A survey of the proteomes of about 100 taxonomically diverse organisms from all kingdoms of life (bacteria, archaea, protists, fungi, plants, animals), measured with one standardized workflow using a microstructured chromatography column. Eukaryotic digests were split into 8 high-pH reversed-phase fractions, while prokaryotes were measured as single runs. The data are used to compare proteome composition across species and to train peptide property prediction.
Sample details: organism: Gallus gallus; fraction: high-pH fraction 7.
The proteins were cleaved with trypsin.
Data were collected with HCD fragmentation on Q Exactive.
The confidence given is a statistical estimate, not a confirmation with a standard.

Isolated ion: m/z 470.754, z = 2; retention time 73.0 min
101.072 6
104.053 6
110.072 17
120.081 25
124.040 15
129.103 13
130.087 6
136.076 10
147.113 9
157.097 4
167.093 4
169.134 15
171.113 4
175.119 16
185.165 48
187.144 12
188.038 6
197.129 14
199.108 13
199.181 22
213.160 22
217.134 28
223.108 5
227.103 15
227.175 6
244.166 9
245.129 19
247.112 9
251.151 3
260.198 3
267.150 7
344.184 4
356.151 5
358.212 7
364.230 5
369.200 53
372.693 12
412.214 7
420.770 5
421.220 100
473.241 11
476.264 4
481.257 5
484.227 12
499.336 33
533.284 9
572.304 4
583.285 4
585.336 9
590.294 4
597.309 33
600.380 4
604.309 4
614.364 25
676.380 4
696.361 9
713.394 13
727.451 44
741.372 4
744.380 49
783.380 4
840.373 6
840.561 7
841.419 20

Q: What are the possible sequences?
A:
* VPFLDH[Carbamidomethyl]R: fairly confident

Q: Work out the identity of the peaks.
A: 110.072 immonium H; 120.081 immonium F; 169.134 a2; 175.119 y1; 197.129 b2; 217.134 int PF-CO; 245.129 int PF; 358.212 int PFL; 369.200 y2; 372.693 y5++; 412.214 y6-H2O++; 421.220 y6++; 473.241 int PFLD; 484.227 y3; 572.304 b5; 597.309 y4; 744.380 y5

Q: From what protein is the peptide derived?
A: Asparagine synthetase [glutamine-hydrolyzing] (ASNS, Q5ZJU3, Gallus gallus), residues 418 to 424 (shared; other genes: 10).

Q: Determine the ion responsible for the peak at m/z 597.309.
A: The peak at m/z 597.309 belongs to y4, i.e. the last 4 residues (LDHR), charge 1+.

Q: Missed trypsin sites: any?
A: None were missed.